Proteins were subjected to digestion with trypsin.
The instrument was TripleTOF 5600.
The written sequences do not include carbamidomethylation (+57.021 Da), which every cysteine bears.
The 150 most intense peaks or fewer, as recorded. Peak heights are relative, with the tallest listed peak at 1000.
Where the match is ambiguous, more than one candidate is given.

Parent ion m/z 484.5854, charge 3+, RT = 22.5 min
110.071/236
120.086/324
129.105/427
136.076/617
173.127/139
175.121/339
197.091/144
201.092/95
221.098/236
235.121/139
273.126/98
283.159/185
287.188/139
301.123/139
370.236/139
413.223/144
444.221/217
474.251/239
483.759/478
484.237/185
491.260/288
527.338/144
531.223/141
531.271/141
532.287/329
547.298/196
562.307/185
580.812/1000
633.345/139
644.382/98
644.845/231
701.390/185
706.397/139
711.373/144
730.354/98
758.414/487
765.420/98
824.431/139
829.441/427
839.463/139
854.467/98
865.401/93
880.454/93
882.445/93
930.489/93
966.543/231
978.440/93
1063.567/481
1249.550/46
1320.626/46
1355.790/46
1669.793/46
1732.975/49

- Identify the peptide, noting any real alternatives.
  1. YGAPPHAGGGIGLER (confidence 0.99)

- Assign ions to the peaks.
  110.071 → immonium H
136.076 → immonium Y
175.121 → y1
235.121 → internal PH
532.287 → y11++
580.812 → y12++
644.382 → y6
644.845 → y14++
701.390 → y7
758.414 → y8
829.441 → y9
865.401 → b10
1063.567 → y11

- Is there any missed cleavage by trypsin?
  It has none.

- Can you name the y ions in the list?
  y1, y6, y7, y8, y9, y11, y12 and y14.